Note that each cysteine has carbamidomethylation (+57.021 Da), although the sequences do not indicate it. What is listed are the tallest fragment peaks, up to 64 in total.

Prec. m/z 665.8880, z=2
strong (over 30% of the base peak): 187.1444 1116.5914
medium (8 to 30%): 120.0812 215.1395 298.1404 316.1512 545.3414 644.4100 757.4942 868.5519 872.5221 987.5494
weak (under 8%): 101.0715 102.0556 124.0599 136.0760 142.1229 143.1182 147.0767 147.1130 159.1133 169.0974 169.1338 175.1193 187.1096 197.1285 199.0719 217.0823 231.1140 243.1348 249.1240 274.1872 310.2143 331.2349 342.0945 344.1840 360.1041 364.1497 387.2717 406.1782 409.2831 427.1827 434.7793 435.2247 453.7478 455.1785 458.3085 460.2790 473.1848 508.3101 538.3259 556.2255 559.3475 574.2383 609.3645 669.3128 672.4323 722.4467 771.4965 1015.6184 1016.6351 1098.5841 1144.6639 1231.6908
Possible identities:
1. VSEFPVIVEALK 0.90
Calculated mass: 1329.7544 Da
Mass error: +5.3 ppm
Bond coverage: 10 of 11
Observed mass: 1329.761 Da
Order taken from the database: A10-L11
Assigned peaks: 868.5519 -> y(8), 298.1404 -> b(3)-H2O, 120.0812 -> immonium F, 316.1512 -> b(3), 434.7793 -> y(8)++, 187.1096 -> b(2), 169.0974 -> b(2)-H2O, 102.0556 -> immonium E, 1015.6184 -> y(9), 672.4323 -> y(6), 609.3645 -> int(PVIVEA), 159.1133 -> a(2), 1231.6908 -> y(11), 559.3475 -> y(5), 771.4965 -> y(7), 364.1497 -> int(SEF), 460.2790 -> y(4), 1144.6639 -> y(10), 310.2143 -> int(PVI), 538.3259 -> int(PVIVE), 508.3101 -> y(9)++, 331.2349 -> y(3), 147.1130 -> y(1), 409.2831 -> int(PVIV)
Another precursor seems to contribute: TIEDDLVSALVR (2+, m/z 665.86): 175.1193 -> y(1), 215.1395 -> b(2), 274.1872 -> y(2), 344.1840 -> b(3), 387.2717 -> y(3), 458.3085 -> y(4), 545.3414 -> y(5), 574.2383 -> b(5), 644.4100 -> y(6), 757.4942 -> y(7), 872.5221 -> y(8), 987.5494 -> y(9), 1116.5914 -> y(10)

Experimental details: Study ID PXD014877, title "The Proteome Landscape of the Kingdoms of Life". Enzyme: trypsin. Recorded with HCD fragmentation (instrument: Q Exactive).